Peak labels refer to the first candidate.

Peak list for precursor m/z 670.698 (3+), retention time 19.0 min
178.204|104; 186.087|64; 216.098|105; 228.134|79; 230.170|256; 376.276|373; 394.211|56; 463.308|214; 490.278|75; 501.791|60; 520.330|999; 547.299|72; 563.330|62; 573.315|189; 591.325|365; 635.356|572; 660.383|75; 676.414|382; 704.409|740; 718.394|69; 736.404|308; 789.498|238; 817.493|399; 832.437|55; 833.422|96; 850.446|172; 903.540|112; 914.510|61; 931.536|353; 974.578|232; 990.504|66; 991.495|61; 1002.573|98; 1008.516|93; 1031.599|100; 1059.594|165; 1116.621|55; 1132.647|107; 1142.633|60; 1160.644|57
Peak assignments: y1 +K(+229.16) 376.276; y2 +S 463.308; y3 +G 520.330; y4 +D 635.356; y5 +T 736.404; y6 +N 850.446; y8 +GT 1008.516; b4 490.278; b5 +T 591.325; b6 +I 704.409; b7 +L 817.493; b8 +N 931.536; b9 +A 1002.573; b9^2 501.791; b10 +G 1059.594; b11 +T 1160.644; y5-H2O 718.394; y6-H2O 832.437; y6-NH3 833.422; y8-H2O 990.504; y8-NH3 991.495; b5-H2O 573.315; b8-NH3 914.510; b11-H2O 1142.633; a5 563.330; a6 676.414; a7 789.498; a8 903.540; a9 974.578; a10 1031.599; a11 1132.647; NA internal 186.087; TN internal 216.098; LN internal 228.134; whole tag 230.170
Shortlist:
#1 RVYATILNAGTNTDGSK(+229.16), 0.99
Mods: a TMT 6/10/11-plex tag on K17; Chemical formula: C83[13C]4H145N24[15N]O29; Theoretical neutral mass: 2009.0745 Da; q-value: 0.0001; Source protein: Fatty acid synthase (Fasn, P19096); Position in protein: 241-257; Organism: Mus musculus

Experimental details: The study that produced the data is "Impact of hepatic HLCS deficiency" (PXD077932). Source organism: Mus musculus. Sample conditions: run type: fraction series; material: liver; genotype: Hlcs floxed; time: 24 h fasted; tmt mix: eGFP-injected control and iCre-injected Hlcs liver knockout; fraction: 1. Protease: trypsin. Acquisition details: instrument Orbitrap Fusion Lumos, fragmentation HCD.